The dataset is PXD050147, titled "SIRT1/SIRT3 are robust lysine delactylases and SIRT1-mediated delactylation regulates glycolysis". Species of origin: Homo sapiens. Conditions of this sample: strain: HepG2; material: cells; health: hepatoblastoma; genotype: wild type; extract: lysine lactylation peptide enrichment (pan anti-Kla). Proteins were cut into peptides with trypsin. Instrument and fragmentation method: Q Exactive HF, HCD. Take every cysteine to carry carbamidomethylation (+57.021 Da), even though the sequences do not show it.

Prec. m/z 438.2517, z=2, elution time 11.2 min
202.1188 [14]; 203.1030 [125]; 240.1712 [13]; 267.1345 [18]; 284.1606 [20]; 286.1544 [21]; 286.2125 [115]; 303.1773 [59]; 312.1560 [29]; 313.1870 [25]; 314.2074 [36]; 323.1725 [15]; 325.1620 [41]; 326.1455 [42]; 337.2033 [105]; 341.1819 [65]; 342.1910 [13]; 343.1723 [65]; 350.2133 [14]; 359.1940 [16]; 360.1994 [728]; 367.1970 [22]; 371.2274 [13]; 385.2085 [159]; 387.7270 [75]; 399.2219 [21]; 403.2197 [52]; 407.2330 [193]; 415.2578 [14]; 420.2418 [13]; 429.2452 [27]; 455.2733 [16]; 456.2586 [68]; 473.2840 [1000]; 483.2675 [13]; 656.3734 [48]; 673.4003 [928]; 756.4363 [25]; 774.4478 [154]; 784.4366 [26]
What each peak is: {"b(2)": 203.1030, "y(2)-NH3": 286.1544, "int. K[+72.0211]L-CO": 286.2125, "y(2)": 303.1773, "int. K[+72.0211]L": 314.2074, "y(5)^2": 337.2033, "b(6)-H2O^2": 342.1910, "y(3)-NH3": 343.1723, "y(3)": 360.1994, "int. K[+72.0211]LG": 371.2274, "b(3)-H2O": 385.2085, "y(6)^2": 387.7270, "b(3)": 403.2197, "int. TK[+72.0211]L": 415.2578, "parent-H2O^2": 429.2452, "y(4)-H2O": 455.2733, "y(4)-NH3": 456.2586, "y(4)": 473.2840, "y(5)-NH3": 656.3734, "y(5)": 673.4003, "y(6)-H2O": 756.4363, "y(6)": 774.4478}
Possible identities:
  TTK[+72.0211]LGQR | 90%
Modifications: lactylation on K3 | Formula: C36H66N12O13 | Theoretical neutral mass: 874.4872 Da | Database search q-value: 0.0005 | Source protein: Bromodomain-containing protein 4 (BRD4, O60885) | Location: 315-321 | Organism: Homo sapiens | Measured neutral mass: 874.489 Da